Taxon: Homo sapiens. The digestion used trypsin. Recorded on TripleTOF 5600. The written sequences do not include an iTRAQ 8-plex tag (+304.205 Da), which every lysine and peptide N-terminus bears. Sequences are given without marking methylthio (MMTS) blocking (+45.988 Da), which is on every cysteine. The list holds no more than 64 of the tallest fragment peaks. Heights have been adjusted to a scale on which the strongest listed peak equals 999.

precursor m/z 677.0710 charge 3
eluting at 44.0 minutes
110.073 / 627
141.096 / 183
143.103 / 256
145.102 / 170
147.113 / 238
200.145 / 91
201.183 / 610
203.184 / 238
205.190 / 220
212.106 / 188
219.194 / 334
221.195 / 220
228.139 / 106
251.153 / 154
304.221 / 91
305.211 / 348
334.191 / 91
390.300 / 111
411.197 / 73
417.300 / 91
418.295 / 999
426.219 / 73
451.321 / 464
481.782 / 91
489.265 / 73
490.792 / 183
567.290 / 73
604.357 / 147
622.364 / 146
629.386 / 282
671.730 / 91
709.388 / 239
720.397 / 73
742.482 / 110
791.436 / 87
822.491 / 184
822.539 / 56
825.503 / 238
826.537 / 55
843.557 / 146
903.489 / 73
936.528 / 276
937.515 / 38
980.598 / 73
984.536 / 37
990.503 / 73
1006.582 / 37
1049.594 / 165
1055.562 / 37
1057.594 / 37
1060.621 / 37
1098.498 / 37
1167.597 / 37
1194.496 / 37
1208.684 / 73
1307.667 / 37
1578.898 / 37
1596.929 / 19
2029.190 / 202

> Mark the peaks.
y1	451.321
y5	822.491
y6	936.528
b1	418.295
b3	629.386
b4	742.482
b6	980.598
b6 2+	490.792
b8 2+	604.357
b12	1578.898
b5-H2O	825.503
b6-H2O 2+	481.782
a1	390.300
precursor	2029.190
immonium H	110.073
cleaved tag	305.211

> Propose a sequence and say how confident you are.
LPNLTHLNLSGNK
Confidence in the match: confident

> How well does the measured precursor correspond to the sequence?
The calculated m/z equals 677.0720; accordingly, the error equals -1.5 ppm.